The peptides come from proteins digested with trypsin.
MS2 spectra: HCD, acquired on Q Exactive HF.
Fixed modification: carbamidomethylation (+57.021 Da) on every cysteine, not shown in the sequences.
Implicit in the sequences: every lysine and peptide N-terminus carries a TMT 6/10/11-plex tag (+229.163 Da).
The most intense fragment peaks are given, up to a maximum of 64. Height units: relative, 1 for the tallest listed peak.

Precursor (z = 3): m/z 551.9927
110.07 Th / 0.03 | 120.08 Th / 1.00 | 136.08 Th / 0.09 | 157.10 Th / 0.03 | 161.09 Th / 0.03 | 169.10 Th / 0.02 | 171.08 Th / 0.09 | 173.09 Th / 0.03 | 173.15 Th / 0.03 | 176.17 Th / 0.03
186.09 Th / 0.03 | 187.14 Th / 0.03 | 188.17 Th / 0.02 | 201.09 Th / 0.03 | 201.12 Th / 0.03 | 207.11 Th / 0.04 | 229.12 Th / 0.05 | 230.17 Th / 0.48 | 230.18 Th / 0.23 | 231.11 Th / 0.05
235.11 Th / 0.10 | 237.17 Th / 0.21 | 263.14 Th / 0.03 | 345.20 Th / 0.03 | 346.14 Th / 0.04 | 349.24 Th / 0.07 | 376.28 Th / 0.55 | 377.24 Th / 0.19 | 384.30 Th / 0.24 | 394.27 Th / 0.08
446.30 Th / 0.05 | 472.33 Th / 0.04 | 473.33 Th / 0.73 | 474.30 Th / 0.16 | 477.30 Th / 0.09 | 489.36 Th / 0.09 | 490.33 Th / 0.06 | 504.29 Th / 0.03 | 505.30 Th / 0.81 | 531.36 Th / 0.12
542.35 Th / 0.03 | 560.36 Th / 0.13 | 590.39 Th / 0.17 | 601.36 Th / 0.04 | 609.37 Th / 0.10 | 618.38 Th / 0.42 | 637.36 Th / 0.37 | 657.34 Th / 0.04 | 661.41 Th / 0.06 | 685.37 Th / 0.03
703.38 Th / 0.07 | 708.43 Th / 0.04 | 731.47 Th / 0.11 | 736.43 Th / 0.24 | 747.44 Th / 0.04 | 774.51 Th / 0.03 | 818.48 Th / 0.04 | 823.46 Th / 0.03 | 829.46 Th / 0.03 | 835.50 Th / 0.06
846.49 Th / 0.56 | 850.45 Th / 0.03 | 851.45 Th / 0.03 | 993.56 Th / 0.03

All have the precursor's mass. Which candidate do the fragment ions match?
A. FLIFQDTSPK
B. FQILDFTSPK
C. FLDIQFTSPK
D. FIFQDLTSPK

Answer: B

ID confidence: confident
Assignments:
m/z 376.28: y1
m/z 473.33: y2
m/z 237.17: y2^2
m/z 560.36: y3
m/z 661.41: y4
m/z 377.24: b1
m/z 505.30: b2
m/z 618.38: b3
m/z 731.47: b4
m/z 846.49: b5
m/z 993.56: b6
m/z 542.35: y3-H2O
m/z 601.36: b3-NH3
m/z 829.46: b5-NH3
m/z 349.24: a1
m/z 477.30: a2
m/z 590.39: a3
m/z 201.12: int. LD-CO
m/z 229.12: int. LD
m/z 120.08: immonium F
m/z 230.17: cleaved tag